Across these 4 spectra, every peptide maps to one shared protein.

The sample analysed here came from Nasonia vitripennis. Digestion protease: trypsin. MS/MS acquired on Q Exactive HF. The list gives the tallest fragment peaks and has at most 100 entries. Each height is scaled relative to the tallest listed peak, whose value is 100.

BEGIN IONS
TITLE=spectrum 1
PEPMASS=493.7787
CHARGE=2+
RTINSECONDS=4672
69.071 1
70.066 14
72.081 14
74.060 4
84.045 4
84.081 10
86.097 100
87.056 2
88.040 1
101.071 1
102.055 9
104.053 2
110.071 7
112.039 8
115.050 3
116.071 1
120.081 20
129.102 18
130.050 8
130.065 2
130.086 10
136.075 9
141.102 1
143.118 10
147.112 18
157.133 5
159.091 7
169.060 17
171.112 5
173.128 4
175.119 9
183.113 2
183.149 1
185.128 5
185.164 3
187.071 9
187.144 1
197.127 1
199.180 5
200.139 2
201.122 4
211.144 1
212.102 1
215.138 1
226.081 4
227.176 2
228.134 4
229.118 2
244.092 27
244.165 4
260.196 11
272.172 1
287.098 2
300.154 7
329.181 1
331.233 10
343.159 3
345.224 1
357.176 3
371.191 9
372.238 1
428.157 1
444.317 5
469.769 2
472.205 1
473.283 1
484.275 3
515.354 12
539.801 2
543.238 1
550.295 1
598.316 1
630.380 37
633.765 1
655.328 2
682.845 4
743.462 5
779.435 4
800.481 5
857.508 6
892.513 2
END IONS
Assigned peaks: 147.11: y1; 260.20: y2; 331.23: y3; 444.32: y4; 515.35: y5; 630.38: y6; 743.46: y7; 372.24: y7^2; 800.48: y8; 857.51: y9; 130.05: b1; 187.07: b2; 244.09: b3; 357.18: b4; 472.21: b5; 543.24: b6; 129.10: y1-H2O; 130.09: y1-NH3; 169.06: b2-H2O; 226.08: b3-H2O; 102.06: a1; 329.18: a4; 87.06: int GG-CO; 115.05: int GG; 143.12: int GL-CO; 157.13: int AL-CO; 171.11: int GL; 185.13: int AL; 201.12: int LD-CO; 228.13: int GGL; 229.12: int LD; 300.15: int LDA; 343.16: int GGLD; 371.19: int DALA; 84.08: imm. K-NH3; 86.10: imm. L/I; 88.04: imm. D
Candidate: (+42.01)-SGGLDALALK
How sure: 99%

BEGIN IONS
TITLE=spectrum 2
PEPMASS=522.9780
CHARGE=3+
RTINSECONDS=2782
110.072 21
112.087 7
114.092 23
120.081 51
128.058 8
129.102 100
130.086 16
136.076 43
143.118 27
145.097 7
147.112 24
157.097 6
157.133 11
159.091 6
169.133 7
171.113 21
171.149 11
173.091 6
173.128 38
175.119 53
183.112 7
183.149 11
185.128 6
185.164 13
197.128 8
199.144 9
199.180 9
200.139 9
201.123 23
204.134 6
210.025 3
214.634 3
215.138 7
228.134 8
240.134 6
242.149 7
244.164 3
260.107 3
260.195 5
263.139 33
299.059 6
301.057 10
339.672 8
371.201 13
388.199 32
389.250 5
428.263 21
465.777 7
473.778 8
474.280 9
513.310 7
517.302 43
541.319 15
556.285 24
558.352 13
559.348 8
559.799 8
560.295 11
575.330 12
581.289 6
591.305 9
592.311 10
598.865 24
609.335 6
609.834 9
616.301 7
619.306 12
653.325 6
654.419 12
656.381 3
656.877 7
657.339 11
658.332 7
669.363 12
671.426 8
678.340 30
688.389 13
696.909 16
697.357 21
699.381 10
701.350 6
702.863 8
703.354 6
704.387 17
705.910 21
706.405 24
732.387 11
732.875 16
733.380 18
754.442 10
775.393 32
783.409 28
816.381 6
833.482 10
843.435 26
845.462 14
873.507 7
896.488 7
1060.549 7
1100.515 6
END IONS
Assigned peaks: 175.12: y1; 558.35: y4; 671.43: y5; 598.87: y11^2; 656.38: y12^2; 705.91: y13^2; 371.20: b3; 556.29: b6; 669.36: b7; 783.41: b8; 896.49: b9; 696.91: b13^2; 541.32: y4-NH3; 120.08: b2-NH3^2; 688.39: b13-NH3^2; 517.30: p-NH3^3; 242.15: int AGI; 112.09: imm. R-NH3; 706.41: y13^2+i
Candidate: RVDGAGINIINLRR
How sure: 99%

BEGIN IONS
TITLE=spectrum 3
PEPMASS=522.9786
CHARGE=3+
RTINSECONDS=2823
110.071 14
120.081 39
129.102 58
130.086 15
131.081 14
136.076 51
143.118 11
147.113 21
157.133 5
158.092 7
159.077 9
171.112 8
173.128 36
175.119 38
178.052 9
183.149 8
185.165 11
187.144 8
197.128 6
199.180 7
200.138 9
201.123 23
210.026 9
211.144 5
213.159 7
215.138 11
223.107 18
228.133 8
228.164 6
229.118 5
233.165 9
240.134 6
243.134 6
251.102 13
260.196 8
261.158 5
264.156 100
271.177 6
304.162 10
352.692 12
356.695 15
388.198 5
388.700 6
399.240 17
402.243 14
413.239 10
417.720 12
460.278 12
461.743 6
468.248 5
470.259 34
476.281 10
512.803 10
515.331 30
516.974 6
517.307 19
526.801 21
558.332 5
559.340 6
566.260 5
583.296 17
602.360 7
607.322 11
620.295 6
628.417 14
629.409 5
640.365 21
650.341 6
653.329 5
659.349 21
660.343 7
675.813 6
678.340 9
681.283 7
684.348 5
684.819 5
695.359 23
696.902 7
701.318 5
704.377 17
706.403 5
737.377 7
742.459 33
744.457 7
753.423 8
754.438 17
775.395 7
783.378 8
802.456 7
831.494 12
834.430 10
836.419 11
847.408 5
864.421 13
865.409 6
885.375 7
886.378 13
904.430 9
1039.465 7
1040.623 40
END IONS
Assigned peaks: 175.12: y1; 402.24: y3; 515.33: y4; 628.42: y5; 742.46: y6; 1040.62: y10; 264.16: b4^2; 356.70: b7^2; 413.24: b8^2; 470.26: b9^2; 526.80: b10^2; 640.37: b12^2; 696.90: b13^2; 158.09: y1-NH3; 271.18: y2-NH3; 695.36: b7-NH3; 461.74: b9-NH3^2; 516.97: p-H2O^3; 517.31: p-NH3^3
Candidate: RRVDGAGINIINLR
How sure: 99%

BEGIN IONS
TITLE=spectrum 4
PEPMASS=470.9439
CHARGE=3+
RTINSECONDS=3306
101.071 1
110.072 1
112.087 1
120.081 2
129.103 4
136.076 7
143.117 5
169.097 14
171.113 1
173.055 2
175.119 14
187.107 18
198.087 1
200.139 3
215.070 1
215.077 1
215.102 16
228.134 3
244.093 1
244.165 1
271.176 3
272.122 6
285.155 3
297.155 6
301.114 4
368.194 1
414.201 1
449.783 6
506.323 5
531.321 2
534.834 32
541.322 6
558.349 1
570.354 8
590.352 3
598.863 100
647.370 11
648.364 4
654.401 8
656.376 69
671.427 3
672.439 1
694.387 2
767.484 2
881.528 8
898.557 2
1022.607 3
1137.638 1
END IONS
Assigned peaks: 175.12: y1; 558.35: y4; 671.43: y5; 898.56: y7; 449.78: y7^2; 506.32: y8^2; 534.83: y9^2; 570.35: y10^2; 598.86: y11^2; 656.38: y12^2; 215.10: b2; 272.12: b3; 541.32: y4-NH3; 654.40: y5-NH3; 767.48: y6-NH3; 881.53: y7-NH3; 590.35: y11-NH3^2; 647.37: y12-H2O^2; 187.11: a2; 143.12: int GI-CO; 171.11: int GI; 173.06: int DG; 200.14: int IN-CO; 228.13: int IN; 244.09: int DGA; 285.16: int GIN; 301.11: int DGAG; 112.09: imm. R-NH3
Candidate: VDGAGINIINLRR
How sure: 99%

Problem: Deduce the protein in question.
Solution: Small ribosomal subunit protein uS2 (100116902, A0A7M7H7K0).

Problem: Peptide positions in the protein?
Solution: SGGLDALALK (2-11), RRVDGAGINIINLR (41-54), RVDGAGINIINLRR (42-55), VDGAGINIINLRR (43-55).

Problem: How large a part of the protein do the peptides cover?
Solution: Coverage by residue: 25 of 317 (8%).